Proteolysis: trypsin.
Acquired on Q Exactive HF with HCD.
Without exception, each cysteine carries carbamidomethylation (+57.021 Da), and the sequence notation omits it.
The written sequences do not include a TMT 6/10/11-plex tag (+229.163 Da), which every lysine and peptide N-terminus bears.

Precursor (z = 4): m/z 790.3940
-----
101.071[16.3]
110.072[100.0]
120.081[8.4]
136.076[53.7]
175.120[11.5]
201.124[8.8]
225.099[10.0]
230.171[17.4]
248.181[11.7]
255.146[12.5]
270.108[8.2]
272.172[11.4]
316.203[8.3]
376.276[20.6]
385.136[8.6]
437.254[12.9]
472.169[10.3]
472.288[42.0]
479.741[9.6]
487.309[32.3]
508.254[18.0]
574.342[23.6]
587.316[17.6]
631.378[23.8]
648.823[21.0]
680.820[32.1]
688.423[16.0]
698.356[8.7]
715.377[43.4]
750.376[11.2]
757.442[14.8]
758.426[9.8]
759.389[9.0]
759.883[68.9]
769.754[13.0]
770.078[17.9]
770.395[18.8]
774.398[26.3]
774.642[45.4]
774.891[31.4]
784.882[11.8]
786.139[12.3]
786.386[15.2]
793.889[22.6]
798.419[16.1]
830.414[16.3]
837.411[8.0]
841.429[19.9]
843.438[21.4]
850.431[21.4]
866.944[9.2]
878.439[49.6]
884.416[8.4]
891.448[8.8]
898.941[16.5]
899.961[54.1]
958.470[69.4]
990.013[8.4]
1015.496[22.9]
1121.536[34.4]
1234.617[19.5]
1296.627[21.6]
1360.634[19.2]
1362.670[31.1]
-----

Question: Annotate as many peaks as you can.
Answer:
175.120	y1 +R
272.172	y2 +P
472.288	y4 +SL
587.316	y5 +D
715.377	y6 +Q
878.439	y7 +Y
1015.496	y8 +H
508.254	y8^2
1360.634	y11 +PTM(ox)
680.820	y11^2
830.414	y14^2 +SIV
898.941	y15^2 +H
487.309	b3 +SAV
574.342	b4 +S
843.438	b7 +GPD
958.470	b8 +D
1121.536	b9 +Y
1234.617	b10 +L
1362.670	b11 +Q
750.376	b12^2 +H
793.889	b13^2 +S
850.431	b14^2 +I
899.961	b15^2 +V
255.146	y2-17
698.356	y6-17
1296.627	y11-64
648.823	y11-64^2
798.419	y14-64^2
866.944	y15-64^2
784.882	b13-18^2
841.429	b14-18^2
891.448	b15-17^2
990.013	b17-18^2
786.139	precursor-17^4
201.124	internal SI
225.099	internal HS
270.108	internal GPD
385.136	internal GPDD
437.254	internal HSIV
101.071	imm(Q)
110.072	imm(H)
136.076	imm(Y)
230.171	intact tag
786.386	precursor-17^4 13C

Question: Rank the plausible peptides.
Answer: SAVSGPDDYLQHSIVPTM(ox)HYQDSLPR - 85%; else SAVSGPDDYLQHSIVP(ox)TMHYQDSLPR - 15%
Positional isomers that this scan does not fully resolve.